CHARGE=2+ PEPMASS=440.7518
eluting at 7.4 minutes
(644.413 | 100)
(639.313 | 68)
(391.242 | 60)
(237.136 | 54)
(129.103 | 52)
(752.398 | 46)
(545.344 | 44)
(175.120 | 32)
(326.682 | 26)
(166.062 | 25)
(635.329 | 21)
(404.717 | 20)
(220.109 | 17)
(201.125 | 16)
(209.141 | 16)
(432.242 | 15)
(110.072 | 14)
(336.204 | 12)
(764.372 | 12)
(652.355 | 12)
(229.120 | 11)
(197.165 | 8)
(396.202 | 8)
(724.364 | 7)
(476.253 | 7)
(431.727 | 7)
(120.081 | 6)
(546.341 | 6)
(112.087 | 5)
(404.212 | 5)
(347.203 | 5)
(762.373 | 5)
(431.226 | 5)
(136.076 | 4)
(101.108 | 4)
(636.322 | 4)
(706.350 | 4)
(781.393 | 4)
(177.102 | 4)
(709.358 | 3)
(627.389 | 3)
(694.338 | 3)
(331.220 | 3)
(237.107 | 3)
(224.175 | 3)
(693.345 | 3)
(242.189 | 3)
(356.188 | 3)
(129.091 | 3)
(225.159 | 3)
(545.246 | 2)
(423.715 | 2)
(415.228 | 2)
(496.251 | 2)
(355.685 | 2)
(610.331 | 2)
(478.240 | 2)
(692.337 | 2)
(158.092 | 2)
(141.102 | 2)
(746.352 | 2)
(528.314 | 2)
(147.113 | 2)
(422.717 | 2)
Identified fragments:
mz,ion
175.120,y1 +R
347.203,y3 +TA
476.253,y4 +E
639.313,y5 +Y
752.398,y6 +L
242.189,b2 +KL
635.329,b5 +YET
158.092,y1-NH3
224.175,b2-H2O
225.159,b2-NH3
101.108,a1
432.242,precursor-NH3++
112.087,R-NH3 immonium
136.076,Y immonium
Rank 1: KLYETAR (very high, 99%)
PTMs: none
Theoretical neutral mass: 879.4814 Da
Share of listed intensity explained: 26%
Bond coverage: 6 of 6
Peptide ends: one end was not made by the enzyme
Order taken from the database: none

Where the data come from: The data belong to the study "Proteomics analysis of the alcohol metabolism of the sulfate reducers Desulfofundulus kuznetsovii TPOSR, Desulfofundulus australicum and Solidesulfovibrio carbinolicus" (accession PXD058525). Protease: trypsin. Peptides were fragmented with HCD and the spectra were recorded on Orbitrap Exploris 480.